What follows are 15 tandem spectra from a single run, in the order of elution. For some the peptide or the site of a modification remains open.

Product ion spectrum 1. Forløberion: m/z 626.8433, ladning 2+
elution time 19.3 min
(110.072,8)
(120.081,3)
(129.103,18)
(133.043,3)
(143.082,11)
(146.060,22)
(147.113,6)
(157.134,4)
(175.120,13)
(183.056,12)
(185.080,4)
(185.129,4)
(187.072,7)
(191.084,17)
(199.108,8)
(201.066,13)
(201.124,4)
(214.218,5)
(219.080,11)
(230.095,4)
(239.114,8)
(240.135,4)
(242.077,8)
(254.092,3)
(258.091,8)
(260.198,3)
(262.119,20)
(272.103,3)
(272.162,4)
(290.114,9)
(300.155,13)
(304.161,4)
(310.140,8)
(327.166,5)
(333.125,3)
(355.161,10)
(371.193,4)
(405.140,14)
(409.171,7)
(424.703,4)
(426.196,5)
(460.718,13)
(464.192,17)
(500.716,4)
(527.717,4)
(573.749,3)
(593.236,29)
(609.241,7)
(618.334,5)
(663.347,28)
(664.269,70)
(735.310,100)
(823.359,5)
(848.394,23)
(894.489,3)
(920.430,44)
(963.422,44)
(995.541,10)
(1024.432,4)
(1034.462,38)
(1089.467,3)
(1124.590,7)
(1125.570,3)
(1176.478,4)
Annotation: 129.103: y1-18; 147.113: y1; 240.135: b2-18; 260.198: y2; 618.334: prec-17^2; 894.489: y8; 995.541: y9; 1124.590: y10
Interpretation: KETAGLYETLK
Match confidence: likely

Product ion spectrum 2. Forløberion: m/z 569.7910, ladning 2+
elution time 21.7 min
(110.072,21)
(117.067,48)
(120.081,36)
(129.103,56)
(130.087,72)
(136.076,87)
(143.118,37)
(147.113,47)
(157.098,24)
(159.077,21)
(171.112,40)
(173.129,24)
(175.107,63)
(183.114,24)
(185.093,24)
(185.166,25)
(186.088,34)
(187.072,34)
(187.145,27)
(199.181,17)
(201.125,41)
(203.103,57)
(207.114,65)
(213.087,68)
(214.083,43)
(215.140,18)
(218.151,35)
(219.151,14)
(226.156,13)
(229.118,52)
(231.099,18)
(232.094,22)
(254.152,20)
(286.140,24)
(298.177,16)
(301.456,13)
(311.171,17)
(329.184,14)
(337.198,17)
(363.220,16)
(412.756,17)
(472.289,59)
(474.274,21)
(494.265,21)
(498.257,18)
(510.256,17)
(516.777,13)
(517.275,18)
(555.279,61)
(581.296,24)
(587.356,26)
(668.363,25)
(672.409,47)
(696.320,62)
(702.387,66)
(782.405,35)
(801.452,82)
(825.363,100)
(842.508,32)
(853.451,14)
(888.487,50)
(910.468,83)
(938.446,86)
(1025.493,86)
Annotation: 129.103: y1-18; 130.087: y1-17; 136.076: immonium Y; 147.113: y1; 201.125: a2; 229.118: b2; 286.140: b3; 498.257: y4; 555.279: y5; 668.363: y6; 782.405: y7; 853.451: y8; 910.468: y9; 1025.493: y10
Interpretation: IN(deam)GANLGSTYK
Match confidence: near certain
Modified residues: deamidation on N2
Precursor error: +0.7 ppm
Species: Danio rerio
Stretches of unproven order: S8-Y10

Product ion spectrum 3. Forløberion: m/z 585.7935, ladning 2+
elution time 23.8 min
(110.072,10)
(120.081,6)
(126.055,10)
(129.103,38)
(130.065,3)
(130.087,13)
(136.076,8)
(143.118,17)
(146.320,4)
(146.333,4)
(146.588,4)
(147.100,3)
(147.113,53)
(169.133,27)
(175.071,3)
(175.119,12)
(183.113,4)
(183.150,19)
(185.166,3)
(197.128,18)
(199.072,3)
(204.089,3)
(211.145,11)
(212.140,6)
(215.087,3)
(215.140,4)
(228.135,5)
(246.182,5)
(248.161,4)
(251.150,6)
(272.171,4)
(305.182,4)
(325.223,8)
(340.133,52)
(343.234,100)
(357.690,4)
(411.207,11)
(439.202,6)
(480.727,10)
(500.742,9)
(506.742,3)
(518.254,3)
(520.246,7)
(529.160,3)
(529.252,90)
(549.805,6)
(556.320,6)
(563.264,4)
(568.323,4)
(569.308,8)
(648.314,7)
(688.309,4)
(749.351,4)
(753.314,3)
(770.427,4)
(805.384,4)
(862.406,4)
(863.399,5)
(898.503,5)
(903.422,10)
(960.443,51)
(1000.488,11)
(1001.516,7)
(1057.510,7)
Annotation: 129.103: y1-18; 130.087: y1-17; 147.113: y1; 183.150: a2; 211.145: b2; 248.161: y2; 480.727: y7^2; 520.246: y8-18^2; 529.252: y8^2; 563.264: y4; 749.351: y5; 863.399: y6; 960.443: y7; 1057.510: y8
Interpretation: IPPNWEE(cam)TK
Match confidence: toss-up
Also possible: IPPNWE(cam)ETK (long shot)

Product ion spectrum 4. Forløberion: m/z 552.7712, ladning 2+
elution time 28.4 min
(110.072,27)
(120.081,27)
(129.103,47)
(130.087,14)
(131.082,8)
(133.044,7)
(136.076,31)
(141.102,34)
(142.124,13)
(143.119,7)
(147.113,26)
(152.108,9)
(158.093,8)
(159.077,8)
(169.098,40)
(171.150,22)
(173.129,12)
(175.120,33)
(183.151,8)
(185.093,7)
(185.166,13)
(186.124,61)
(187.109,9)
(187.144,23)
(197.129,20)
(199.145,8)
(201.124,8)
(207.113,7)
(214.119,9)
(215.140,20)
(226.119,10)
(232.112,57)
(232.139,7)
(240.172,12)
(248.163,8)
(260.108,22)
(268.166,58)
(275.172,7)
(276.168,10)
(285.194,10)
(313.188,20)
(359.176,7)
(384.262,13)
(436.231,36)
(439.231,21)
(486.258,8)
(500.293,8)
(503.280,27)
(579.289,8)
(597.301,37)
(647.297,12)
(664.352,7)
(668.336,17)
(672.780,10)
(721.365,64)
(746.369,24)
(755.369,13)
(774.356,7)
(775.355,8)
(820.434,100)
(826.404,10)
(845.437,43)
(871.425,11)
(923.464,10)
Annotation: 133.044: a1; 158.093: y1-17; 175.120: y1; 232.112: a2; 260.108: b2; 359.176: b3; 647.297: y5; 746.369: y6; 845.437: y7
Interpretation: C(cam)VVVDDIER
Match confidence: toss-up

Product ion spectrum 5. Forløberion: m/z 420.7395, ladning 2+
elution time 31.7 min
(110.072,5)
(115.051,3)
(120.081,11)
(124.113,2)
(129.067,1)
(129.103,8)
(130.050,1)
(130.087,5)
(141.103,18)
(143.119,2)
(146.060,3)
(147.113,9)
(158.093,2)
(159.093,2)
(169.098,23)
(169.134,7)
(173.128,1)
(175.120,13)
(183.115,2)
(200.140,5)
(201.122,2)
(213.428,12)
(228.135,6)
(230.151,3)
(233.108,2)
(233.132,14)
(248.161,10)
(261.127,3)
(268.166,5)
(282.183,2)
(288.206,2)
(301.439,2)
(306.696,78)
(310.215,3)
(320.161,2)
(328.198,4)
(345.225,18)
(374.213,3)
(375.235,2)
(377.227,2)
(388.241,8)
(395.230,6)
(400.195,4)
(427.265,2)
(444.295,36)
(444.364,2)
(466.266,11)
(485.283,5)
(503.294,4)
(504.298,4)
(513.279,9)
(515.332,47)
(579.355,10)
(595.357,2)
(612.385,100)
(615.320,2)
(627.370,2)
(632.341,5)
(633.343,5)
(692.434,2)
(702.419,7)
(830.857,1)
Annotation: 120.081: immonium F; 129.103: y1-18; 130.087: y1-17; 147.113: y1; 230.151: y2-18; 233.132: a2; 248.161: y2; 261.127: b2; 310.215: b3-64; 374.213: b3; 388.241: prec-64^2; 395.230: y3; 466.266: y4; 579.355: y5; 692.434: y6
Interpretation: M(ox)LIAFTK via the M+1 peak
Match confidence: very likely
Modified residues: oxidation on M1
Species: Danio rerio
Stretches of unproven order: none

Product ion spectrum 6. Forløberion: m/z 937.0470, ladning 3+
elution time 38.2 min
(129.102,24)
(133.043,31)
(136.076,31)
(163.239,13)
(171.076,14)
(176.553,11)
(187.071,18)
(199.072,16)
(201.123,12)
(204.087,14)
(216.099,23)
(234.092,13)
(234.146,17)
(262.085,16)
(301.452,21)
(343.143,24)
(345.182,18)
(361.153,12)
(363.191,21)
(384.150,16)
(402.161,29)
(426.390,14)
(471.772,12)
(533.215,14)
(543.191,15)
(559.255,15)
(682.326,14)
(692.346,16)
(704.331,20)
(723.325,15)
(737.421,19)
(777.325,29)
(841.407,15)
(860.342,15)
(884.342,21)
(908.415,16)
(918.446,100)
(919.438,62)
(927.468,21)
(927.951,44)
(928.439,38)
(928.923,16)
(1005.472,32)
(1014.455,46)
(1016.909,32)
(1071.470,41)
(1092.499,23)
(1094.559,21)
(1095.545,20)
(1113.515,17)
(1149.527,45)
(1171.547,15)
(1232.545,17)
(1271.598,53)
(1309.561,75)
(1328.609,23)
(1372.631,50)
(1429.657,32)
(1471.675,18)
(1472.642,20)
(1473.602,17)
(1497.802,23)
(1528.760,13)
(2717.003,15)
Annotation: 129.102: y1-18; 133.043: a1; 136.076: immonium Y; 216.099: internal GAS; 234.092: a2; 234.146: y2; 262.085: b2; 343.143: b3-18; 345.182: y3-18; 361.153: b3; 363.191: y3; 692.346: y6; 777.325: b8; 918.446: y8; 1005.472: y9; 1016.909: y18^2; 1092.499: y10; 1149.527: y11; 1309.561: y12; 1472.642: y13
Interpretation: C(cam)TVGASSNPC(cam)SDTYC(cam)GSSPESEIESK
Match confidence: very likely
Modified residues: carbamidomethylation on C1, carbamidomethylation on C10 and carbamidomethylation on C15
Precursor error: +1.1 ppm
Species: Danio rerio
Stretches of unproven order: C1-T2, G4-N8, P9-T13, P19-E20, S21-I23, S25-K26

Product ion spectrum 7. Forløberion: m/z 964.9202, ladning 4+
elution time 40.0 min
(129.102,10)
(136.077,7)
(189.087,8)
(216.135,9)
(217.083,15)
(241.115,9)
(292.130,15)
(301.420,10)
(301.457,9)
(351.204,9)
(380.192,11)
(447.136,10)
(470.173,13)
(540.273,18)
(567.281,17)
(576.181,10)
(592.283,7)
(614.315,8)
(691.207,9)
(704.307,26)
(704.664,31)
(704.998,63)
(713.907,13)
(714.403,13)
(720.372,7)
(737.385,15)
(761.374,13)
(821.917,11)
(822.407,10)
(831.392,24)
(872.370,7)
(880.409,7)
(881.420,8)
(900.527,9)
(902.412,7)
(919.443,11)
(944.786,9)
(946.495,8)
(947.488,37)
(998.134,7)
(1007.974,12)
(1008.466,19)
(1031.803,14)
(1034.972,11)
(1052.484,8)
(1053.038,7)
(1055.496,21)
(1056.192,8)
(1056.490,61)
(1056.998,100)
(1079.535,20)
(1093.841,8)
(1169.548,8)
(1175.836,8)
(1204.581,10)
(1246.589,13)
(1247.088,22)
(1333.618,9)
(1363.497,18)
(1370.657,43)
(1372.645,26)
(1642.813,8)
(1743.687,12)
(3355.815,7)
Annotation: 129.102: y1-18; 189.087: a2; 217.083: b2; 380.192: internal PGPQ; 447.136: b4; 470.173: internal PPC(cam)D; 576.181: b5; 691.207: b6; 704.307: y6; 704.664: y19^3; 704.998: y19^3+i; 821.917: y15^2; 902.412: y8-17; 919.443: y8; 1007.974: y18^2; 1056.490: y19^2; 1056.998: y19^2+i; 1204.581: y11; 1333.618: y12; 1363.497: b12; 1642.813: y15
Interpretation: TDDDEDATC(cam)KPDPGPQPPC(cam)DPVLEGEVSKPENC(cam)GK via the M+3 peak
Match confidence: toss-up
Also possible: TDDDEDATC(cam)KPDPGPQ(deam)PPC(cam)DPVLEGEVSKPENC(cam)GK via the M+2 peak (long shot)
Species: Danio rerio

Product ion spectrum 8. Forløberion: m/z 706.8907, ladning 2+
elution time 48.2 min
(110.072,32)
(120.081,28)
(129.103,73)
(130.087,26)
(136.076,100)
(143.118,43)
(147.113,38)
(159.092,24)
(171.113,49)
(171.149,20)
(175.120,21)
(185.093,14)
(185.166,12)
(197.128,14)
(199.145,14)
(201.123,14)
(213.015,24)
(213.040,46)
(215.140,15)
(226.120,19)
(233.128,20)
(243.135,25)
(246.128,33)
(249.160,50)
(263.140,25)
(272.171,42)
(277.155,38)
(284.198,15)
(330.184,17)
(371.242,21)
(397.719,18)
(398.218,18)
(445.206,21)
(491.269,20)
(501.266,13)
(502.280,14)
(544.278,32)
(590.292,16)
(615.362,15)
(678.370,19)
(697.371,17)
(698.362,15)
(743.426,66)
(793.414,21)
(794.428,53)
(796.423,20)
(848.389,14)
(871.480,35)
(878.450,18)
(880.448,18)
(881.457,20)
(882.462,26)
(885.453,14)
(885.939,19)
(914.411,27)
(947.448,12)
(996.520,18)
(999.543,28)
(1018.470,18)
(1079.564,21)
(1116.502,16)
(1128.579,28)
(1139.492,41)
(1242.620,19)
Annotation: 143.118: a2; 171.113: b2; 175.120: y1; 272.171: y2; 284.198: b3; 371.242: y3; 502.280: y4; 615.362: y5; 697.371: prec-18^2; 743.426: y7; 871.480: y8; 999.543: y9; 1128.579: y10
Interpretation: VALEQQGALMVPR via the M+1 peak
Match confidence: near certain
Modified residues: none
Species: Danio rerio
Stretches of unproven order: V1-A2, G7-A8

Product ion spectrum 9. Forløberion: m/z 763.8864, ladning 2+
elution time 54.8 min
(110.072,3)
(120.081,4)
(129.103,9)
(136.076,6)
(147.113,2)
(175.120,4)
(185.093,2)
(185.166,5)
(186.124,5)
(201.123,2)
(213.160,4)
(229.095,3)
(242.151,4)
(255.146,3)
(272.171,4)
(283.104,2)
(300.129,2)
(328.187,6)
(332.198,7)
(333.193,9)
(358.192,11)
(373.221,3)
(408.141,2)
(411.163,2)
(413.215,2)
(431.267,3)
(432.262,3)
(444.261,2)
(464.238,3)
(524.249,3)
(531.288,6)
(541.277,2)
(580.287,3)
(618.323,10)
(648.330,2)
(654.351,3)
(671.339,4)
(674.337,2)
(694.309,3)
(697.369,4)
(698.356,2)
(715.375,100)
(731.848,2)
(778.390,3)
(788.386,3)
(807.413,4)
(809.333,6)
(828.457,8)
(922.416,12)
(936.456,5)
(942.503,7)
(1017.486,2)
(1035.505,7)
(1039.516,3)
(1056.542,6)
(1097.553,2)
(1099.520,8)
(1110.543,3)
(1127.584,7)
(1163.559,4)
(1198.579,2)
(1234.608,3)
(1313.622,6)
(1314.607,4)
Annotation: 136.076: immonium Y; 175.120: y1; 185.166: a2; 213.160: b2; 328.187: b3; 580.287: y4; 807.413: y6; 936.456: y7; 1099.520: y8; 1198.579: y9; 1313.622: y10
Interpretation: IVDVYENLYQNR via the M+1 peak
Match confidence: very likely
Modified residues: none
Species: Danio rerio
Stretches of unproven order: I1-V2, N7-L8, Y9-N11

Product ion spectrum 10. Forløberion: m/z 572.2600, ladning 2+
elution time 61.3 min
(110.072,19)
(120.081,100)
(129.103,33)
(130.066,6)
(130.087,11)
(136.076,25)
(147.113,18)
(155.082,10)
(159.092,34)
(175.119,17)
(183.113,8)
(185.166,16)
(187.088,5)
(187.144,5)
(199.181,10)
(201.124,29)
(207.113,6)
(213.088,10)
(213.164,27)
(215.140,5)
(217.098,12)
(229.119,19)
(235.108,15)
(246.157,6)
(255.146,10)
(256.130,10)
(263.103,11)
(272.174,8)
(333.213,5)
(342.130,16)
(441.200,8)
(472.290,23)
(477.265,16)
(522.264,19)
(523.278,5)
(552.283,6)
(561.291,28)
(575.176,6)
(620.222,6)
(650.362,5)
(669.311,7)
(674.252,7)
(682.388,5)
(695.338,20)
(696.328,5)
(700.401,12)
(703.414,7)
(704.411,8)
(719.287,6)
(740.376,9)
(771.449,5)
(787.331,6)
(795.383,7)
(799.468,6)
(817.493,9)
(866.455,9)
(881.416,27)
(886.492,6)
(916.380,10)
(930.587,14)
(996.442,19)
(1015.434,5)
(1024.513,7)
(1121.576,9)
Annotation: 120.081: immonium F; 129.103: y1-18; 130.087: y1-17; 147.113: y1; 159.092: immonium W; 235.108: a2; 263.103: b2; 333.213: y3; 477.265: y5; 695.338: y6; 881.416: y7; 996.442: y8
Interpretation: FDWW(diox)GSSVK
Match confidence: very likely
Modified residues: dioxidation on W4
Precursor error: +1.9 ppm
Species: Danio rerio
Stretches of unproven order: G5-S6, S7-V8

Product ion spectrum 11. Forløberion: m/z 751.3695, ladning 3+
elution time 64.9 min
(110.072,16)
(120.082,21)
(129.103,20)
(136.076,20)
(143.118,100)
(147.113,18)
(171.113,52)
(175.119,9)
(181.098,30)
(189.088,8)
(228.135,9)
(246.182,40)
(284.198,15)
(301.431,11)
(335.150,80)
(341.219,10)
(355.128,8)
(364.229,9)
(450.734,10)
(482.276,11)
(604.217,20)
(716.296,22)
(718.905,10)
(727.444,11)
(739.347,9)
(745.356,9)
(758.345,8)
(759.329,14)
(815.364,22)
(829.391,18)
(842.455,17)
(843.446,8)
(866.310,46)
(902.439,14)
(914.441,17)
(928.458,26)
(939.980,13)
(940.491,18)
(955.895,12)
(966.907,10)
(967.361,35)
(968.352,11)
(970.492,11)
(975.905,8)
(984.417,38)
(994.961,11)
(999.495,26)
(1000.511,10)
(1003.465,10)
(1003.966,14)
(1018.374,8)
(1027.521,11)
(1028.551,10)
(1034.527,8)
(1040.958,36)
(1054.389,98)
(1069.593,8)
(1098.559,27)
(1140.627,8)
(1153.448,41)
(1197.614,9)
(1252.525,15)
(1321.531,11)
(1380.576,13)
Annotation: 110.072: immonium H; 129.103: y1-18; 147.113: y1; 246.182: y2; 355.128: b3-18; 364.229: y6^2; 727.444: y6; 745.356: prec-17^3; 939.980: y16^2; 994.961: b17-17^2; 1003.465: b17^2; 1003.966: b17^2+i; 1069.593: y9; 1140.627: y10
Interpretation: EDQGNMWHLAQVDLRPDVK via the M+1 peak
Match confidence: likely

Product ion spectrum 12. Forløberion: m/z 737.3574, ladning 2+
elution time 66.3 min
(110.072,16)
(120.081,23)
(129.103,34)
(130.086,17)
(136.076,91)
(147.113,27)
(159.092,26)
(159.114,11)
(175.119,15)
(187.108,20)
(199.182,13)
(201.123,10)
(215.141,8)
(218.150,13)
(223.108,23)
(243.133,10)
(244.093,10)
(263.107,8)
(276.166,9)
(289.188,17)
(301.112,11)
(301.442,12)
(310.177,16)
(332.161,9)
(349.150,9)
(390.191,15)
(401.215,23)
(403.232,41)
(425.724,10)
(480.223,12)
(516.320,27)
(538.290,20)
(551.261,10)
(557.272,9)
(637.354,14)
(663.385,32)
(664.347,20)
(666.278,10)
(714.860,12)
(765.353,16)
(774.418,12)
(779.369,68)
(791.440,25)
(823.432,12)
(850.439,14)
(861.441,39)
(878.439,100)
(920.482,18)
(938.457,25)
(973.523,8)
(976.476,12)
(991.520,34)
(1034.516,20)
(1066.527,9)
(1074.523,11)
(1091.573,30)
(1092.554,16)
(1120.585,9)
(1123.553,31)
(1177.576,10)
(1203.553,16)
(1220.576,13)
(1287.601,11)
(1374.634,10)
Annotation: 129.103: y1-18; 130.086: y1-17; 136.076: immonium Y; 147.113: y1; 159.092: immonium W; 159.114: a2; 187.108: b2; 301.112: internal GQD; 310.177: y2; 332.161: b3-18; 349.150: internal YGQ; 538.290: y4; 637.354: y5; 823.432: y6; 938.457: y7; 1066.527: y8; 1123.553: y9
Interpretation: VSYGQDWVDIYK via the M+1 peak
Match confidence: near certain
Modified residues: none
Species: Danio rerio
Stretches of unproven order: V1-S2, D9-I10

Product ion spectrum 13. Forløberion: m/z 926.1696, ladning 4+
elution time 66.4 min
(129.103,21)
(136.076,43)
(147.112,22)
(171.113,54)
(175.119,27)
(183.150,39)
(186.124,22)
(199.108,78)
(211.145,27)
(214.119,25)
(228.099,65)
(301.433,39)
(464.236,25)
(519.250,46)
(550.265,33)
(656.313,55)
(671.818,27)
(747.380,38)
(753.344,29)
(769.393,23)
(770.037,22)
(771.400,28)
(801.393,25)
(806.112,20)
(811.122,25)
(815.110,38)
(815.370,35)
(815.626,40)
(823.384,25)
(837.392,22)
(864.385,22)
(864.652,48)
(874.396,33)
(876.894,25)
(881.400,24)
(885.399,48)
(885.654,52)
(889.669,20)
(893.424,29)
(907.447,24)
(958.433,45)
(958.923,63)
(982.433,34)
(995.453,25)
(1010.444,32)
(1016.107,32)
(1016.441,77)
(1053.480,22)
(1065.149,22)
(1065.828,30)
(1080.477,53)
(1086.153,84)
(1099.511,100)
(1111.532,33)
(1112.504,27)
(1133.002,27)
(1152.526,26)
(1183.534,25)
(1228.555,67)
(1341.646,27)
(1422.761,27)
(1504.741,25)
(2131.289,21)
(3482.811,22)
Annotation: 136.076: immonium Y; 175.119: y1; 228.099: b3-18; 464.236: y9^2; 519.250: y5; 550.265: y11^2; 656.313: y6; 769.393: y7; 982.433: y28^3; 1016.107: y29^3; 1016.441: y29^3+i; 1053.480: y19^2; 1086.153: y31^3; 1099.511: y11; 1228.555: y12; 1341.646: y13
Interpretation: GSTPTPLTGPSSDHTTGSGFYM(ox)YIEGDSALHGDTAR via the M+2 peak
Match confidence: likely
Also possible: GSTPTP(ox)LTGPSSDHTTGSGFYMYIEGDSALHGDTAR via the M+2 peak (long shot); GSTP(ox)TPLTGPSSDHTTGSGFYMYIEGDSALHGDTAR via the M+2 peak (long shot)
Species: Danio rerio

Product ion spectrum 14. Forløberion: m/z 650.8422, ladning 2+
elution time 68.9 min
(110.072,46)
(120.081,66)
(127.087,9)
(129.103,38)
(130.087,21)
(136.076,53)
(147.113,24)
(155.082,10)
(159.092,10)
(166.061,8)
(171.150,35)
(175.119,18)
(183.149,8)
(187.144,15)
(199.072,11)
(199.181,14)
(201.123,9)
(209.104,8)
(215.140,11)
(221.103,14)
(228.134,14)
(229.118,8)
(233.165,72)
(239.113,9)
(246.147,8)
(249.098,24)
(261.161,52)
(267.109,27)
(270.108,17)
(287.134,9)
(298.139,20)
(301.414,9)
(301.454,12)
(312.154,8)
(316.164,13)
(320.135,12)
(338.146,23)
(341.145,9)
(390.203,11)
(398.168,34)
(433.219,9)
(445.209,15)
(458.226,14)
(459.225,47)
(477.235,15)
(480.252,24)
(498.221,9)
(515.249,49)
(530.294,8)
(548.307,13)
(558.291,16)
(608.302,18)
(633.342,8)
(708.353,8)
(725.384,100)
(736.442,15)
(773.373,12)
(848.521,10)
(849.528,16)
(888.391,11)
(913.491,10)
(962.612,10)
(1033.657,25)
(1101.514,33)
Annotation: 120.081: immonium F; 228.134: y2-18; 229.118: y2-17; 233.165: a2; 246.147: y2; 261.161: b2; 270.108: internal GPD; 341.145: internal PDQ; 390.203: b3; 398.168: internal GPDQ; 458.226: y4; 459.225: b4-18; 477.235: b4; 498.221: y5-17; 515.249: y5; 558.291: b5-18; 608.302: internal PIGPDQ; 708.353: y7-17; 725.384: y7
Interpretation: FIESVPIGPDQV
Match confidence: near certain
Modified residues: none
Precursor error: -0.9 ppm
Species: Danio rerio
Stretches of unproven order: F1-I2, P6-I7, P9-D10, Q11-V12

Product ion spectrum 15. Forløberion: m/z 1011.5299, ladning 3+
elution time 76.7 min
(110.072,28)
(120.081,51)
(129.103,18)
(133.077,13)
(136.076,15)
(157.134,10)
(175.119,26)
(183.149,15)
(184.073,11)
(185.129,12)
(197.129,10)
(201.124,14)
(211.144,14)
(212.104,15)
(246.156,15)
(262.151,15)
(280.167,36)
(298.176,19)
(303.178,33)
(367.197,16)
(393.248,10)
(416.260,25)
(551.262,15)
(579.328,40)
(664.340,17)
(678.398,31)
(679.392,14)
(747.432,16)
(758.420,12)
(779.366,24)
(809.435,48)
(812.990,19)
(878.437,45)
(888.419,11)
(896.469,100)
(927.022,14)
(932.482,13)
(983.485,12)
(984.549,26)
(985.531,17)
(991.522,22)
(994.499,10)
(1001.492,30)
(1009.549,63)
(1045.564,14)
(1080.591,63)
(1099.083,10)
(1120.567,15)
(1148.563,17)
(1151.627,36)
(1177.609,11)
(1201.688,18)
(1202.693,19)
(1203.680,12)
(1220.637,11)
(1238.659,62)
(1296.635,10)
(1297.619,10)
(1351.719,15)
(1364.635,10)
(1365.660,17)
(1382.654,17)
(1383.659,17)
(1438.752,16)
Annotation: 120.081: immonium F; 136.076: immonium Y; 157.134: a2; 175.119: y1; 183.149: internal PL-28; 185.129: b2; 201.124: internal LS; 211.144: internal PL; 246.156: y2; 280.167: internal SPL-18; 298.176: internal SPL; 303.178: y3; 416.260: y4; 579.328: y5; 678.398: y6; 809.435: y7; 888.419: b10; 896.469: y8; 983.485: b11-18; 1001.492: b11; 1009.549: y9; 1080.591: y10; 1120.567: a12; 1148.563: b12; 1151.627: y11; 1220.637: y12-18; 1238.659: y12; 1364.635: b14-18; 1382.654: b14; 1383.659: b14+i
Interpretation: ALSASSAEGNIFFSPLSISAALSMVYLGAR via the M+2 peak
Match confidence: near certain
Modified residues: none
Stretches of unproven order: A1-L2, S3-N10, F13-S14, P15-I18

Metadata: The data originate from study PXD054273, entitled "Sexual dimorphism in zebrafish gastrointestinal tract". Species: Danio rerio. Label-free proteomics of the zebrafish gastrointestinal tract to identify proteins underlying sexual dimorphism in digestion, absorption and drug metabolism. Conditions of this sample: material: gastrointestinal tract. Proteolysis: trypsin. The mass spectrometer used was Q Exactive HF, with HCD as the fragmentation method.